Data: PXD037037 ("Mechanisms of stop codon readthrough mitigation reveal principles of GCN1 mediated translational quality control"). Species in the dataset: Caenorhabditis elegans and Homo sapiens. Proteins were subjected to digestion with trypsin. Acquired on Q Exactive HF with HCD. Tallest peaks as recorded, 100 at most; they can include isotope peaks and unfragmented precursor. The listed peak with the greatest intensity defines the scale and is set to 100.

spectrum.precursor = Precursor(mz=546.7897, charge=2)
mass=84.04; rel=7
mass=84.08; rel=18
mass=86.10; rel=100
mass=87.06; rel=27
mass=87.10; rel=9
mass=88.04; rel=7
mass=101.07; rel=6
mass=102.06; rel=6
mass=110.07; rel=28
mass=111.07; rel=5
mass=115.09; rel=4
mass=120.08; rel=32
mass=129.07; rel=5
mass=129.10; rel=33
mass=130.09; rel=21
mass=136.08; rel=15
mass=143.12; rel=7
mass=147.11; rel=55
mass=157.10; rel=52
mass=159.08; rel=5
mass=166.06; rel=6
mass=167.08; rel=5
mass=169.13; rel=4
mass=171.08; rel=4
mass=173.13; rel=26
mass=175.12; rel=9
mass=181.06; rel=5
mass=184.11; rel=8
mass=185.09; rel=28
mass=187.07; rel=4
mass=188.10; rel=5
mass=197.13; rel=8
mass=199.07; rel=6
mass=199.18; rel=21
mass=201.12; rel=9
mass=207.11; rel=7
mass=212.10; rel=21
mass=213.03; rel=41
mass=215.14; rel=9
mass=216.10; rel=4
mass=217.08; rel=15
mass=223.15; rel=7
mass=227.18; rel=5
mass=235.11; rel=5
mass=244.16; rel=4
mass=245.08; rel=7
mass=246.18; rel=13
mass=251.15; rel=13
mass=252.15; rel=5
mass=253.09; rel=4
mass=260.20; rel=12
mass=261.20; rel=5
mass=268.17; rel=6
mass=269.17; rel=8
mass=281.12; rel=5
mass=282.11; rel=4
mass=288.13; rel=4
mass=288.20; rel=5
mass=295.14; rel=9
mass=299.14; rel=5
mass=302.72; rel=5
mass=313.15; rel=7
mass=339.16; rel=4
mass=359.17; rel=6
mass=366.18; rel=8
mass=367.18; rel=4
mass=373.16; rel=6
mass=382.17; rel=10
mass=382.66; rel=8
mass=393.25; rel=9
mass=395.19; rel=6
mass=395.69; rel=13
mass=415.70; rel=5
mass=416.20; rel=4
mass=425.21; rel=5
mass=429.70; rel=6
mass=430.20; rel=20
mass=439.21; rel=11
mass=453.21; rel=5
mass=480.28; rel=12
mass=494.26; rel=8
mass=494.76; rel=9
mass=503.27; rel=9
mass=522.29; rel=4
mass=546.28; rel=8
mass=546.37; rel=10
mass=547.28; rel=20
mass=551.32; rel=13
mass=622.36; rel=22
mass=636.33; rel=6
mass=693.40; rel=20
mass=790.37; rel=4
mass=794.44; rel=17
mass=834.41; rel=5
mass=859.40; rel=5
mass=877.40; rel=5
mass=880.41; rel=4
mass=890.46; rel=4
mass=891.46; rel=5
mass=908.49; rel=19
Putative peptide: SPNTAAASFVK
Confidence: 0.99
Alternative assignments: none
Modified residues: none; Calculated mass: 1091.5611 Da; Matched intensity: 40%; Backbone bonds with an ion: 10 of 10; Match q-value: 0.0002
Peak annotations: 84.08 K-NH3 immonium, 87.06 N immonium, 120.08 F immonium, 129.10 y1-H2O, 130.09 y1-NH3, 147.11 y1, 157.10 a2, 167.08 b2-H2O, 185.09 b2, 246.18 y2, 281.12 b3-H2O, 282.11 b3-NH3, 295.14 int PNT-H2O, 299.14 b3, 313.15 int PNT, 382.17 b4-H2O, 393.25 y3, 453.21 b5-H2O, 480.28 y4, 494.76 y10-NH3++, 503.27 y10++, 551.32 y5, 622.36 y6, 693.40 y7, 794.44 y8, 891.46 y9-NH3, 908.49 y9